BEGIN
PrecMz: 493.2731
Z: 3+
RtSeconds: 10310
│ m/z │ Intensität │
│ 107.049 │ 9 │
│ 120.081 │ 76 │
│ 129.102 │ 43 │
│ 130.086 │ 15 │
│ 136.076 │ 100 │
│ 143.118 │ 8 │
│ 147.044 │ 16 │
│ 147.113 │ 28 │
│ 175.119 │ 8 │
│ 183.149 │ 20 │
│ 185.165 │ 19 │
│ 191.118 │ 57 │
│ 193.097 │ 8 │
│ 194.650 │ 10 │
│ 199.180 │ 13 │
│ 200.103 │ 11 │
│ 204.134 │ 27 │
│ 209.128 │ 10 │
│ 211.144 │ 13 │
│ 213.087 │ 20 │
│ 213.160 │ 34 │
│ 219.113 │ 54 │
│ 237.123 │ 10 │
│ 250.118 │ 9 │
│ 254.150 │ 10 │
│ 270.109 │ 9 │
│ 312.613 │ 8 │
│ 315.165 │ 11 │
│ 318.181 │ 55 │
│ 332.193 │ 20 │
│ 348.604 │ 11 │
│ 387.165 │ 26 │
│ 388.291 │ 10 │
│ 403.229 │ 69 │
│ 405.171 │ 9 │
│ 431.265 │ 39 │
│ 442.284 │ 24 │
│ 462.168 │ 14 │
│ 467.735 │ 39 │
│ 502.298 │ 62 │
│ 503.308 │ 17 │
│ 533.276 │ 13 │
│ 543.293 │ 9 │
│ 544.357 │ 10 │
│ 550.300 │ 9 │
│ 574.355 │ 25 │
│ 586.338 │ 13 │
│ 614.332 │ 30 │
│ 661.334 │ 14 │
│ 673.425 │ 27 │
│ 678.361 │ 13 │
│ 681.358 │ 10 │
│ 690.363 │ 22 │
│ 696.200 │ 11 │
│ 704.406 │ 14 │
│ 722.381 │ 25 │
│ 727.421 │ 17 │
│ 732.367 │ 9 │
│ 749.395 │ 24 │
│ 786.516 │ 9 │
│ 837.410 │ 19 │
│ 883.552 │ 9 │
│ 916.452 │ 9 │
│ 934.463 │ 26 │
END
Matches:
#1 AFVLIPDGYVAQGK: confident, 99%
Chemical formula: C70H108N16O19 | Theoretical neutral mass: 1476.7977 Da | Precursor mass error: -0.1 ppm | Order not fixed by the main ion series: A1-F2, G8-Y9
Interpreted peaks: 147.113 y1+ | 204.134 y2+ | 332.193 y3+ | 403.229 y4+ | 502.298 y5+ | 722.381 y7+ | 837.410 y8+ | 934.463 y9+ | 467.735 y9++ | 219.113 b2+ | 318.181 b3+ | 431.265 b4+ | 129.102 y1-H2O+ | 130.086 y1-NH3+ | 315.165 y3-NH3+ | 916.452 y9-H2O+ | 191.118 a2+ | 183.149 IP-CO internal | 185.165 VL-CO internal | 200.103 AQ internal | 211.144 IP internal | 213.087 PD internal | 213.160 VL internal | 270.109 PDG internal | 120.081 imm F | 136.076 imm Y
Likely co-fragmented peptide: FPGLGAALAQQQFK, 3+, precursor 492.60. Ions: 543.293 b6+ | 550.300 y4+ | 614.332 b7+ | 678.361 y5+ | 749.395 y6+

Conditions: Conditions of this sample: organism: Synechococcus; treatment: uninfected. The proteins underwent trypsin digestion. Fragment spectra were generated by HCD and measured on Q Exactive.